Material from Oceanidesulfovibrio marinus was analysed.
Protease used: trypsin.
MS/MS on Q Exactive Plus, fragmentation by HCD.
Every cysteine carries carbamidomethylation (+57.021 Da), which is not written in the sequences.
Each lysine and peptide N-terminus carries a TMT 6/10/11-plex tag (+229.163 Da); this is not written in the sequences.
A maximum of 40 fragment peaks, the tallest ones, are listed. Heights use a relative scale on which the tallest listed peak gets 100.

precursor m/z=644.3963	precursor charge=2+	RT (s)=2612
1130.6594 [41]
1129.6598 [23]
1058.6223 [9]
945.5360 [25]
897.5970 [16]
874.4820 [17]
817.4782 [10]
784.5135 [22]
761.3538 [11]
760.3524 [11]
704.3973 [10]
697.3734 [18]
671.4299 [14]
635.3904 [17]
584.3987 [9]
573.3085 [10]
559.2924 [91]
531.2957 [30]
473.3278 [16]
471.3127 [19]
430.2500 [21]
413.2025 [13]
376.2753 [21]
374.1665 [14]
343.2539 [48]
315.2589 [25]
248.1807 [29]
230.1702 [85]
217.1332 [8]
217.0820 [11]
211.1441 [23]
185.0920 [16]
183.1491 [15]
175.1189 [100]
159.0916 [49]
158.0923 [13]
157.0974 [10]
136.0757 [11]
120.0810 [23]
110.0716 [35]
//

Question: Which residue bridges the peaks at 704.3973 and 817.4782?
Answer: Measured gap 113.0809 versus residue mass 113.0841: a match to leucine or isoleucine (L/I).

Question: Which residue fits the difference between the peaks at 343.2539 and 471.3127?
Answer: The match is glutamine (Q): gap 128.0588, residue mass 128.0586.

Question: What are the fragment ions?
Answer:
* 158.0923 = y1-NH3
* 175.1189 = y1
* 230.1702 = whole tag
* 315.2589 = a1
* 343.2539 = b1
* 374.1665 = y3-NH3
* 471.3127 = b2
* 584.3987 = b3
* 635.3904 = precursor-H2O++
* 671.4299 = b4
* 704.3973 = y6
* 784.5135 = b5
* 817.4782 = y7
* 897.5970 = b6
* 945.5360 = y8

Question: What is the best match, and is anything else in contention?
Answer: LQLSLISER
Assignment confidence: secure, 99%

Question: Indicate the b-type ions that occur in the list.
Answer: b1, b2, b3, b4, b5 and b6.

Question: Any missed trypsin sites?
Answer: The peptide contains none.

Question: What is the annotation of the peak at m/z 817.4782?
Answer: m/z 817.4782 corresponds to y7, i.e. the last 7 residues (LSLISER), charge 1+.